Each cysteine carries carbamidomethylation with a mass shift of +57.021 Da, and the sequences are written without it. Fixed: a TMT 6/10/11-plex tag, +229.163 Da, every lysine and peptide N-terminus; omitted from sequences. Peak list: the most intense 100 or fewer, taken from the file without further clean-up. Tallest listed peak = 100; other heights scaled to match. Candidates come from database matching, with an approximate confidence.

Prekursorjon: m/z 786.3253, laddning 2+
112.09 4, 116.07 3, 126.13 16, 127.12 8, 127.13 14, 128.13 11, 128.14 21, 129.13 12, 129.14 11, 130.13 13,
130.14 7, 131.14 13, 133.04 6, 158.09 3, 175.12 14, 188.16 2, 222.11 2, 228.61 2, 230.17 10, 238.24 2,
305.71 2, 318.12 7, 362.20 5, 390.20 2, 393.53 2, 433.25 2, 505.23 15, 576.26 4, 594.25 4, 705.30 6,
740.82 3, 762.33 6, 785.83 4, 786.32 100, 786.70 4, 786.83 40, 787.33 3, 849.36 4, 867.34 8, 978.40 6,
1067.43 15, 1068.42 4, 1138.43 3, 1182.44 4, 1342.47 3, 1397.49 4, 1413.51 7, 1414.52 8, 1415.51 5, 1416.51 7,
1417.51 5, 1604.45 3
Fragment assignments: 175.12 y1 +R, 594.25 y4 +CVC, 867.34 y7 +GSE, 1067.43 y9 +AE, 1182.44 y10 +D, 390.20 b1 +C, 505.23 b2 +D, 576.26 b3 +A, 705.30 b4 +E, 762.33 b5 +G, 849.36 b6 +S, 978.40 b7 +E, 1138.43 b8 +C, 158.09 y1-NH3, 318.12 y2-NH3, 362.20 a1, 786.32 parent^2, 112.09 Imm-R-NH3, 133.04 Imm-C(cam), 230.17 tag ion, 126.13 reporter ion, 127.12 reporter ion, 127.13 reporter ion, 128.13 reporter ion, 128.14 reporter ion, 129.13 reporter ion, 129.14 reporter ion, 130.13 reporter ion, 130.14 reporter ion, 131.14 reporter ion, 786.83 parent^2+i, 787.33 parent^2+2i, 1068.42 y9+i
Assignment: CDAEGSECVCR, probability 0.99
Modifications: only the fixed ones
Bonds covered: 9 of 10
Organism: Bos taurus
Observed mass: 1570.636 Da

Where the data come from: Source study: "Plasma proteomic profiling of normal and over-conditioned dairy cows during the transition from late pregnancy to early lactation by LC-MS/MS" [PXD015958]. Taxonomy: Bos taurus. Proteins were proteolysed with trypsin. Which instrument? Q Exactive Plus.